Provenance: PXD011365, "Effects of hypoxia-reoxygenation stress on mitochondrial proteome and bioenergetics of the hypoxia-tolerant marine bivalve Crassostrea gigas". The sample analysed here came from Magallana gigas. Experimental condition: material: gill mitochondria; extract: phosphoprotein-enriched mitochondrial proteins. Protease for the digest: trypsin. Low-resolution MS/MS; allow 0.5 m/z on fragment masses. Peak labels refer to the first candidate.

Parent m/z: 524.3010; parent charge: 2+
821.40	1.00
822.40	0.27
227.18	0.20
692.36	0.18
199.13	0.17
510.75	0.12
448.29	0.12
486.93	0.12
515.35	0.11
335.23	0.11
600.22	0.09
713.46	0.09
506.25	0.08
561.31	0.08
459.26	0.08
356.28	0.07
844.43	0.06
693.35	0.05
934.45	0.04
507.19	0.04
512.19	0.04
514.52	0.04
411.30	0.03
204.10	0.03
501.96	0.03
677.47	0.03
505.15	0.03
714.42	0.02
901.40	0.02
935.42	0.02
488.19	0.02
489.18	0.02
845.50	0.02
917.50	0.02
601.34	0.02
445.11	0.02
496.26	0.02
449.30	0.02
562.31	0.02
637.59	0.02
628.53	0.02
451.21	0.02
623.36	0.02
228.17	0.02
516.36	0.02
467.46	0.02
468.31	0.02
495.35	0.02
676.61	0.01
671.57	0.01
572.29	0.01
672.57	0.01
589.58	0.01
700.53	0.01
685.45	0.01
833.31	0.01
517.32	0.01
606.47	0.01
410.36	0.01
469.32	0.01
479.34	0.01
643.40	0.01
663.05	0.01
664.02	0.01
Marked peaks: y2 +GK 204.10, y3 +M 335.23, y4 +L 448.29, y5 +I 561.31, y6 +M 692.36, y7 +E 821.40, y7++ 411.30, y8 +L 934.45, b2 +LL 227.18, b3 +E 356.28, b5 +MI 600.22, b6 +L 713.46, b7 +M 844.43, b8 +G 901.40, y8-NH3 917.50, a2 199.13, p-H2O++ 515.35, y4 isotope 449.30, y5 isotope 562.31, b5 isotope 601.34, y6 isotope 693.35, b6 isotope 714.42, y7 isotope 822.40, b7 isotope 845.50, y8 isotope 935.42
Call: LLEMILMGK 99%
Modifications: none | Theoretical neutral mass: 1046.5868 Da | Bonds covered: 8 of 8 | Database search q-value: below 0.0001 | Neutral mass: 1046.587 Da